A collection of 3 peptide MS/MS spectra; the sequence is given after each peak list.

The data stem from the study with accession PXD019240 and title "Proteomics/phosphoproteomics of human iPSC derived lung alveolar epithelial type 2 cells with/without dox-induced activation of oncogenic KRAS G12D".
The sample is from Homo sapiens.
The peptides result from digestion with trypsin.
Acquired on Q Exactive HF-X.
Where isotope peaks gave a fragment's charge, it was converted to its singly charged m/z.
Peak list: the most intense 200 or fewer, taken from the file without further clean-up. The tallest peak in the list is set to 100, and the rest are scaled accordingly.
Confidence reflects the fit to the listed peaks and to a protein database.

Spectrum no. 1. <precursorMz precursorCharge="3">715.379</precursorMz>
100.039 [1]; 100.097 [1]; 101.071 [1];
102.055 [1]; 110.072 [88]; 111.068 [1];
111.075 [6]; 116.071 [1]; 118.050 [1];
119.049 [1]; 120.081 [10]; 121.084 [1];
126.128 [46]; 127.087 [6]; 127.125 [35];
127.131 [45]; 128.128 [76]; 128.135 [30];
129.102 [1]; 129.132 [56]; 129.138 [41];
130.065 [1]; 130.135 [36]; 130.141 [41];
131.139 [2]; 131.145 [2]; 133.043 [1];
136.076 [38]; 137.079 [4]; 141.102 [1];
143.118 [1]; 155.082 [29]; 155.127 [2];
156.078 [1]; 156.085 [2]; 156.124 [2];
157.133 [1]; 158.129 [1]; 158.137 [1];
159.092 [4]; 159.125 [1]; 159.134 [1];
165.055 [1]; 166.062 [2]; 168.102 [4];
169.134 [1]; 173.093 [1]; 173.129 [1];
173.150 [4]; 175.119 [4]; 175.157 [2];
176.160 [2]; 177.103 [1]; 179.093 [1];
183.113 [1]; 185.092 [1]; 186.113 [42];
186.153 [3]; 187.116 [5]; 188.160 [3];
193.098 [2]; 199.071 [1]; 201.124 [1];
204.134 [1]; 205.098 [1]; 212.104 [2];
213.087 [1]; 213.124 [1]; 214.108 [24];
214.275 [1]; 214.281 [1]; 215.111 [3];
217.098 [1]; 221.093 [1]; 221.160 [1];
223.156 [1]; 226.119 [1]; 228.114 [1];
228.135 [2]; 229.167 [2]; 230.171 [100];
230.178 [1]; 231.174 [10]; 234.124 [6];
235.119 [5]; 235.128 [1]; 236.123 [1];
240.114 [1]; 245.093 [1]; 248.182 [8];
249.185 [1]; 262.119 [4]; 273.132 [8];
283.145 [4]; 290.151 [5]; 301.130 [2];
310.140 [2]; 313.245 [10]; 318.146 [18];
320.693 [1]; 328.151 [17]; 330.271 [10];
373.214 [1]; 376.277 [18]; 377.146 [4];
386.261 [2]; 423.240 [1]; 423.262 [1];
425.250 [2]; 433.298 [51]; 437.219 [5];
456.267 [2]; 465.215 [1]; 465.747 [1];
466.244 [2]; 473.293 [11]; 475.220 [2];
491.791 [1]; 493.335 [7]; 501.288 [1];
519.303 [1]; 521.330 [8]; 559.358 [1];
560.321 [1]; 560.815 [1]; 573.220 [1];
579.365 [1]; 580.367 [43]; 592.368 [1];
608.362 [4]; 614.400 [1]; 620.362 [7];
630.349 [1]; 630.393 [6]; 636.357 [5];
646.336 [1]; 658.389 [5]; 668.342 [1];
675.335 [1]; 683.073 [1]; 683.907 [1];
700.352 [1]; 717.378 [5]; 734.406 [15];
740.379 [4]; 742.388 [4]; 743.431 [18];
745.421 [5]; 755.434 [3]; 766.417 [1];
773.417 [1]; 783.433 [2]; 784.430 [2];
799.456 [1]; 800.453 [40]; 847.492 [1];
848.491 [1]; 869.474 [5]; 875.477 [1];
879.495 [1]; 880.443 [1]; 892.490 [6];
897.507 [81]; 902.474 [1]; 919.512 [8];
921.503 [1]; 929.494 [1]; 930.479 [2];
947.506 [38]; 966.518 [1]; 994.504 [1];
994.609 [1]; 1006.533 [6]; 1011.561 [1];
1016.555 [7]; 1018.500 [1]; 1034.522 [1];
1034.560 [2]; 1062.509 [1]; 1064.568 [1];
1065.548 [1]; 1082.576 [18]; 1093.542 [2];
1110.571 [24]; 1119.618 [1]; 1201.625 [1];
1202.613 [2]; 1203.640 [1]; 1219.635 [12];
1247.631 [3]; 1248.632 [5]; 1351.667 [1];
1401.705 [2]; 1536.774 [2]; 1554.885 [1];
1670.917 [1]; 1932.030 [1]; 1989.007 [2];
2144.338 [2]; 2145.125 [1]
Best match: [TMT6plex]-INFDK[Succinyl]YHPGYFGK[TMT6plex]
Conf.: 85%
Not ruled out: none of these, probability 15%
Matched intensity: 74% | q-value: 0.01 | Protein: Large ribosomal subunit protein uL15 (RPL27A, P46776) | Measured neutral mass: 2143.115 Da
Assignments:
230.171: intact tag
110.072: H immonium
897.507: y6
128.128: tag reporter
129.132: tag reporter
433.298: y2
126.128: tag reporter
127.131: tag reporter
580.367: y3
130.141: tag reporter
129.138: tag reporter
800.453: y5
947.506: b5
136.076: Y immonium
130.135: tag reporter
127.125: tag reporter
128.135: tag reporter
155.082: internal PG
1110.571: b6
376.277: y1
318.146: internal PGY
743.431: y4
1082.576: a6
1219.635: a7
120.081: F immonium
231.174: intact tag 13C
919.512: a5
111.075: H immonium 13C
234.124: internal NF-CO
127.087: internal PG-CO
235.119: internal HP
262.119: internal NF
137.079: Y immonium 13C
377.146: internal NFD
1247.631: b7
301.130: internal YH
131.139: tag reporter
930.479: b5-NH3
156.085: internal PG 13C
193.098: internal GY-CO
1401.705: b9
1034.560: y7
131.145: tag reporter
783.433: y5-NH3
1093.542: b6-NH3
465.747: b5-NH3^2
465.215: internal PGYF
235.128: internal NF-CO 13C
121.084: F immonium 13C
929.494: b5-H2O
221.093: internal GY
236.123: internal HP 13C
205.098: internal FG
177.103: internal FG-CO

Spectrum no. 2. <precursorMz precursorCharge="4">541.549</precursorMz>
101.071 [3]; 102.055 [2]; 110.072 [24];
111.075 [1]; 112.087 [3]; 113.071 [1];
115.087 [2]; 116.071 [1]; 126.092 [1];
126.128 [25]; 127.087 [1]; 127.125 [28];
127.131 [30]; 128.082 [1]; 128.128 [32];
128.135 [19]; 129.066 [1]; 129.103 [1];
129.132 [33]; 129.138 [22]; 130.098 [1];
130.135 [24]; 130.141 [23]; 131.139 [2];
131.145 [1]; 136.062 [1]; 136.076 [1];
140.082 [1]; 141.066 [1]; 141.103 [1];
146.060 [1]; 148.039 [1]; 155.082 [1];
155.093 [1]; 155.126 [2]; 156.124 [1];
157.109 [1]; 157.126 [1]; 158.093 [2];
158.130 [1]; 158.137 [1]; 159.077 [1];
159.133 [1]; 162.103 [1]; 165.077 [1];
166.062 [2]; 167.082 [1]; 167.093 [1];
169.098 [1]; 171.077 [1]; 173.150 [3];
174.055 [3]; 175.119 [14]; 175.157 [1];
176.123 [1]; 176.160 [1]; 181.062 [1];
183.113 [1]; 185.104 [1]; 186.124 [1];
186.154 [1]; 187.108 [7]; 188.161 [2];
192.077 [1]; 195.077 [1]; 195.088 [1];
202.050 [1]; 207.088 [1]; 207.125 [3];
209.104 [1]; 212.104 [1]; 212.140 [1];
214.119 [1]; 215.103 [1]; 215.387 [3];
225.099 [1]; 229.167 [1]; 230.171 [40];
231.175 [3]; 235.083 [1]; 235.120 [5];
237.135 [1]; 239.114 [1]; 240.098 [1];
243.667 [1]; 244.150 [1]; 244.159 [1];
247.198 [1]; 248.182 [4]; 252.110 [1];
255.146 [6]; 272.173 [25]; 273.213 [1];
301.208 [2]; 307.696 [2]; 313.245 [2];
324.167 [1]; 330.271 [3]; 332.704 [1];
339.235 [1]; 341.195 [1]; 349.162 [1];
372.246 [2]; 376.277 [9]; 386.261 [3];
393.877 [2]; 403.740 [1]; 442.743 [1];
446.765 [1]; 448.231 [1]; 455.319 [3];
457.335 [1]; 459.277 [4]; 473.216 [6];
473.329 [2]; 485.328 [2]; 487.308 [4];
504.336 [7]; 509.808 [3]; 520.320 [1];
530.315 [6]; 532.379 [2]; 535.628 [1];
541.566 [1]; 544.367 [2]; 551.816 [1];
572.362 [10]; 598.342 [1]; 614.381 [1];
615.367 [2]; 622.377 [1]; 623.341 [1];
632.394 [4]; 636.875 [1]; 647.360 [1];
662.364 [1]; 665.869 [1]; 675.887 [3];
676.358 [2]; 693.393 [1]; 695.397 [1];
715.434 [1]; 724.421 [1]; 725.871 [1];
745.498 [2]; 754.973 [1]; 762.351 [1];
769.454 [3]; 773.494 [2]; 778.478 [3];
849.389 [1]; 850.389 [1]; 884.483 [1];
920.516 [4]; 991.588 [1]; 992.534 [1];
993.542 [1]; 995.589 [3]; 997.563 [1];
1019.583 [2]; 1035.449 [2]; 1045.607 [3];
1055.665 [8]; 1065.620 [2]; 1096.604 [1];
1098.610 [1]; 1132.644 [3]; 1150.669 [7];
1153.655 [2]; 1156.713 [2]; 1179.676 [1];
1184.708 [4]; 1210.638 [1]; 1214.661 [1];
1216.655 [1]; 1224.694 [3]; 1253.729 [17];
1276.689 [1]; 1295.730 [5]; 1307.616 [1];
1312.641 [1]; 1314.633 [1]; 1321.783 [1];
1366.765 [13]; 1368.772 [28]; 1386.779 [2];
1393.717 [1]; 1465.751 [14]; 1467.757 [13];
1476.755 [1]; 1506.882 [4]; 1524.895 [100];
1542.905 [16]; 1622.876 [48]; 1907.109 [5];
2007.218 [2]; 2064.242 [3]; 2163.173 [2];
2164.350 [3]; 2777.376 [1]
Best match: DVK[TMT6plex]PHNVM[Oxidation]IDHQQK[TMT6plex]
Conf.: 90%
Matched intensity: 42% | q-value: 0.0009 | Protein: Casein kinase II subunit alpha' (CSNK2A2, P19784) | Measured neutral mass: 2162.167 Da
Assignments:
230.171: intact tag
129.132: tag reporter
128.128: tag reporter
127.131: tag reporter
127.125: tag reporter
126.128: tag reporter
130.135: tag reporter
110.072: H immonium
130.141: tag reporter
129.138: tag reporter
128.135: tag reporter
572.362: b3
376.277: y1
504.336: y2
187.108: a2
632.394: y3
487.308: y2-NH3
920.516: b6
769.454: y4
101.071: Q immonium
231.175: intact tag 13C
1019.583: b7
615.367: y3-NH3
2163.173: p
544.367: a3
131.139: tag reporter
991.588: a7
403.740: b5^2
614.381: y3-H2O
1179.676: y8-CH4SO
111.075: H immonium 13C
1476.755: y10-H2O
215.103: b2
442.743: y5^2
131.145: tag reporter
884.483: y5
997.563: y6
244.159: y2-NH3^2

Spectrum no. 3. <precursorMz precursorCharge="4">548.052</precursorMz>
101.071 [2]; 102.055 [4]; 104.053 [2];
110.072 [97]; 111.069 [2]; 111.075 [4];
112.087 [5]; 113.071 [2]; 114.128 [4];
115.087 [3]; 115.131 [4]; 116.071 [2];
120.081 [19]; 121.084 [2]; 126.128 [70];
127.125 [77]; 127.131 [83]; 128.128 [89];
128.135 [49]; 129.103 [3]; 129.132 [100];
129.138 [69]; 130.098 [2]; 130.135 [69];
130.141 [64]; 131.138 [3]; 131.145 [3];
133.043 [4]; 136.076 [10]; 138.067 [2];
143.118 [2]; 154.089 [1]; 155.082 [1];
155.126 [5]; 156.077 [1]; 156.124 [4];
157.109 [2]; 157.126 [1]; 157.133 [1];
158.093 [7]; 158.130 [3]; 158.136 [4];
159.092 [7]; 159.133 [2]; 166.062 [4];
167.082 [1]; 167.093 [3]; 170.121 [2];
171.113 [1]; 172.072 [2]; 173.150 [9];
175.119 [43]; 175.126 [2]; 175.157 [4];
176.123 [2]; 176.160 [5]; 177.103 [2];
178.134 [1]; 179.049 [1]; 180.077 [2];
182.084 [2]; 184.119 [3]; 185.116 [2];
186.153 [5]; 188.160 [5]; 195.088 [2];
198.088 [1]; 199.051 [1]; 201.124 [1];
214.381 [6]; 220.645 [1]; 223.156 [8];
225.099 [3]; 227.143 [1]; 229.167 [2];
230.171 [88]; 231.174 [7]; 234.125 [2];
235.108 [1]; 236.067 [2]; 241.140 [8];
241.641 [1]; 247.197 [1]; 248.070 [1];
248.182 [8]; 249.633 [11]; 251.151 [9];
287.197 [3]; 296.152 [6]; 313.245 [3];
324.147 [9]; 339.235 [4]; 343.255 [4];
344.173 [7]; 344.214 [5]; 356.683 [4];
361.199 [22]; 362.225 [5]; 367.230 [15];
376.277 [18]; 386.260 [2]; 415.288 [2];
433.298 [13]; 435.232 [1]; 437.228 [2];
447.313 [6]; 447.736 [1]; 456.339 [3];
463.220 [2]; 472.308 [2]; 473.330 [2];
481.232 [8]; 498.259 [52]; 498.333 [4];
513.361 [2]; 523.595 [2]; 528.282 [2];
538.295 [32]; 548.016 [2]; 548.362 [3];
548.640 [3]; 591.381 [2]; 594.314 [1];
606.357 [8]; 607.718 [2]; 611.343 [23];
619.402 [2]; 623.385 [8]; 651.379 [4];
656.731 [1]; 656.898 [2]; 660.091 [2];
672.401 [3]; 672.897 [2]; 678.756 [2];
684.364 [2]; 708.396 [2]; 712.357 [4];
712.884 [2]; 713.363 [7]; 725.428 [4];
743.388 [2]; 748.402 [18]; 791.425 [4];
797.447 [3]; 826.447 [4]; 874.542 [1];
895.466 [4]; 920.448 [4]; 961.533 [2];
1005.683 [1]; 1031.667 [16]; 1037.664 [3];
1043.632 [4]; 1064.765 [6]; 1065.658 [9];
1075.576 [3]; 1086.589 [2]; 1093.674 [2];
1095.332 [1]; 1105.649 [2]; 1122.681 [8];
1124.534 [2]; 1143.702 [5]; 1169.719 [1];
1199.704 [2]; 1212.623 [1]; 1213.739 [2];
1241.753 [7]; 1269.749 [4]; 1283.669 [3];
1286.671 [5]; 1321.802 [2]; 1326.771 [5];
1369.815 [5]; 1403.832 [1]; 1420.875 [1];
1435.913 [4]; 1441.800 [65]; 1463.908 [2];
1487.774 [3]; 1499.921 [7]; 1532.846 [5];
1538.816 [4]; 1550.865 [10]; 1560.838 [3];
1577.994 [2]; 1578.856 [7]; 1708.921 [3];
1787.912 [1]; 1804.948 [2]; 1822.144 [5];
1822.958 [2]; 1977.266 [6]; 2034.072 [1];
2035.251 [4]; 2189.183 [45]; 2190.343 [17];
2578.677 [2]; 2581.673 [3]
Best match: [TMT6plex]-HNGLGK[TMT6plex]GFGDHIHWR
Conf.: 99%
Matched intensity: 76% | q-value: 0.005 | Protein: Thioredoxin domain-containing protein 12 (TXNDC12, O95881) | Measured neutral mass: 2188.179 Da
Assignments:
129.132: tag reporter
110.072: H immonium
128.128: tag reporter
230.171: intact tag
127.131: tag reporter
127.125: tag reporter
126.128: tag reporter
130.135: tag reporter
129.138: tag reporter
1441.800: b10
130.141: tag reporter
498.259: y3
128.135: tag reporter
2189.183: p
175.119: y1
538.295: b3
611.343: y4
361.199: y2
120.081: F immonium
748.402: y5
367.230: b1
249.633: y3^2
1550.865: a11
251.151: internal HI
1065.658: b6
324.147: internal HW
241.140: b2^2
481.232: y3-NH3
223.156: internal HI-CO
623.385: a4
1122.681: b7
344.173: y2-NH3
231.174: intact tag 13C
1578.856: b11
158.093: y1-NH3
159.092: W immonium
1241.753: a8
296.152: internal HW-CO
1326.771: b9
112.087: R-NH3 immonium
651.379: b4
111.075: H immonium 13C
339.235: a1
1538.816: y11
1269.749: b8
920.448: y7
131.138: tag reporter
184.119: b1^2
131.145: tag reporter
1037.664: a6
1560.838: b11-H2O
1708.921: y13
472.308: internal GK[TMT6plex]G
1822.958: y14
1124.534: y9
121.084: F immonium 13C
157.109: y1-H2O
415.288: internal GK[TMT6plex]
437.228: internal IHW
172.072: internal NG
712.884: b10-NH3^2
176.123: y1 13C
1105.649: b7-NH3
708.396: b5
143.118: internal GL-CO
1804.948: y14-H2O
241.641: b2^2 13C
171.113: internal GL
594.314: y4-NH3